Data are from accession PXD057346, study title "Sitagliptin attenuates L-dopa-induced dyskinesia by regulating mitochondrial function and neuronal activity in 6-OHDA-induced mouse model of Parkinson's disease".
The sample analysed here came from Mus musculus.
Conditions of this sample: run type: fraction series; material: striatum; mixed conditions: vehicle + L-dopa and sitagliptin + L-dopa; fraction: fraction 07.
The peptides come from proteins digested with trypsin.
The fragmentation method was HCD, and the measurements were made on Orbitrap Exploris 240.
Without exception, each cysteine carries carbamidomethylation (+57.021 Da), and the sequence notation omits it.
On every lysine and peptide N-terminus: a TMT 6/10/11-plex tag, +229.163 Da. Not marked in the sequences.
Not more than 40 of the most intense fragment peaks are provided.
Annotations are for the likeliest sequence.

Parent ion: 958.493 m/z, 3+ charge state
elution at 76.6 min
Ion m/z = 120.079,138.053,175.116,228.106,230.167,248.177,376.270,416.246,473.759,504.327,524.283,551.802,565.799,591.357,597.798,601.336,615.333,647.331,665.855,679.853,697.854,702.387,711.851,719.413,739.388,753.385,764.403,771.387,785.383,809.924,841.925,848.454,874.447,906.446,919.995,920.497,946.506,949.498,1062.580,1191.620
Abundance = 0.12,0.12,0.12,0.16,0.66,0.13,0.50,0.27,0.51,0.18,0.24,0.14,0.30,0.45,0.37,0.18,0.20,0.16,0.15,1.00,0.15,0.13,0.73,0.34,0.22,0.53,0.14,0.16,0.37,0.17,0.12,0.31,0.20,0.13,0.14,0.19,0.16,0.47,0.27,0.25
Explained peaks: y1 = 376.270, y2 = 504.327, y3 = 591.357, y4 = 719.413, y5 = 848.454, y6 = 949.498, y7 = 1062.580, y8 = 1191.620, b3^2 = 416.246, b4 = 946.506, b4^2 = 473.759, b5^2 = 524.283, b6^2 = 597.798, b7^2 = 647.331, b8^2 = 711.851, b9^2 = 785.383, b10^2 = 841.925, b11^2 = 906.446, y4-17 = 702.387, imm F = 120.079, cleaved tag = 230.167
Leading candidate: EKDDTM[Oxidation]VEFLELTEQSQK [99%]
Molecular formula: C116[13C]12H208N25[15N]3O43S
Explained intensity: 61%
Cleavages seen: 15 of 17
Order not fixed by the main ion series: E1-D3